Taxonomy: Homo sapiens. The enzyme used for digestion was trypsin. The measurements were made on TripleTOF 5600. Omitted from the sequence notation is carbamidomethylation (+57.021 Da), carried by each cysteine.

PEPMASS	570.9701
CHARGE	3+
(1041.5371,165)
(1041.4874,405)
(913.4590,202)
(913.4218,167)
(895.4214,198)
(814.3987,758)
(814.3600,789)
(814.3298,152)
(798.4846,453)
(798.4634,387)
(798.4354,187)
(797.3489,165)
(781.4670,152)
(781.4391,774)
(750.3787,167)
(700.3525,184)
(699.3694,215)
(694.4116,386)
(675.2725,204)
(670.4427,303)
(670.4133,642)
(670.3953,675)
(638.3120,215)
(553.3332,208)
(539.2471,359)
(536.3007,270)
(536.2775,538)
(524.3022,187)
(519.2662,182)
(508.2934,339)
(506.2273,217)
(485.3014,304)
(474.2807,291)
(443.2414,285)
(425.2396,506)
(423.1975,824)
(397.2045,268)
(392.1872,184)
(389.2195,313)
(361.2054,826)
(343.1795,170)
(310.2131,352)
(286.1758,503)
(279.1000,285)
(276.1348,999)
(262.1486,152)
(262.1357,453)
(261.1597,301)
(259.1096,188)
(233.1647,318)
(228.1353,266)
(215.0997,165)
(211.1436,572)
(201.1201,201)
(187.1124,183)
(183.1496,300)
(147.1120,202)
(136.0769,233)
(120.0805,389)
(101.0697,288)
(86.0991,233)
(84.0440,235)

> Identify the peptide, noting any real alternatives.
  FQFLYDVQVPIVDK, probability 0.99

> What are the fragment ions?
147.1120 y1, 262.1357 y2, 361.2054 y3, 474.2807 y4, 286.1758 y5++, 670.4133 y6, 798.4634 y7, 276.1348 b2, 423.1975 b3, 536.2775 b4, 814.3600 b6, 913.4590 b7, 1041.4874 b8, 553.3332 y5-H2O, 781.4391 y7-NH3, 259.1096 b2-NH3, 519.2662 b4-NH3, 797.3489 b6-NH3, 895.4214 b7-H2O, 183.1496 int(PI-CO), 211.1436 int(PI), 215.0997 int(DV), 233.1647 int(FL-CO), 261.1597 int(FL), 425.2396 int(PIVD), 539.2471 int(FLYD), 84.0440 imm. Q-NH3, 86.0991 imm. L/I, 101.0697 imm. Q, 120.0805 imm. F, 136.0769 imm. Y

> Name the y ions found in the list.
y1, y2, y3, y4, y5, y6 and y7.

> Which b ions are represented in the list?
b2, b3, b4, b6, b7 and b8.